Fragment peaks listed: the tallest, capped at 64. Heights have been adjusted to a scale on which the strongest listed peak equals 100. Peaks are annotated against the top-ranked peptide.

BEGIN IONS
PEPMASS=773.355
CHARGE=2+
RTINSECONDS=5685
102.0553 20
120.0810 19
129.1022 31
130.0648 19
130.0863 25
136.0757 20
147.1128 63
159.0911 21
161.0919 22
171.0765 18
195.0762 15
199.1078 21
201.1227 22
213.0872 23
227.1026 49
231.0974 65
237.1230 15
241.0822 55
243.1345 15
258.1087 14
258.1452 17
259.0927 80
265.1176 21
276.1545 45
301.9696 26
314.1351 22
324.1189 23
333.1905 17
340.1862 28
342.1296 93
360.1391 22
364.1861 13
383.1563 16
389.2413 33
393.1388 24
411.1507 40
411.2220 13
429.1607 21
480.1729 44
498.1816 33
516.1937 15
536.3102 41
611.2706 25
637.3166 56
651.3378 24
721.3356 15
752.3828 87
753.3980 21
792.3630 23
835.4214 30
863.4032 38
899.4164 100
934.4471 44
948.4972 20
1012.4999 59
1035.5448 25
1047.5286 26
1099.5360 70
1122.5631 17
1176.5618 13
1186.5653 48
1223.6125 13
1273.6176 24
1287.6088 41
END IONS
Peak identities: 147.1128 y1; 276.1545 y2; 389.2413 y3; 536.3102 y4; 651.3378 y5; 752.3828 y6; 899.4164 y7; 1012.4999 y8; 1099.5360 y9; 1186.5653 y10; 1287.6088 y11; 259.0927 b2; 360.1391 b3; 129.1022 y1-H2O; 130.0863 y1-NH3; 258.1452 y2-H2O; 835.4214 y7-CH4SO; 1122.5631 y10-CH4SO; 1223.6125 y11-CH4SO; 241.0822 b2-H2O; 342.1296 b3-H2O; 429.1607 b4-H2O; 516.1937 b5-H2O; 102.0553 a1; 231.0974 a2; 201.1227 int(SL); 243.1345 int(LE); 120.0810 imm F
Best candidate: EETSSLM[Oxidation]TDFLEK 99%
Modified residues: oxidation on M7
Formula: C65H104N14O27S
Backbone bonds with an ion: 11 of 12
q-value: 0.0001
Neutral mass: 1544.695 Da
Order taken from the database: none

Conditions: Organism: Arabidopsis thaliana. Sample conditions: strain: Columbia-0; genotype: wild type. Proteins were proteolysed with trypsin. These are HCD spectra acquired on Q Exactive HF.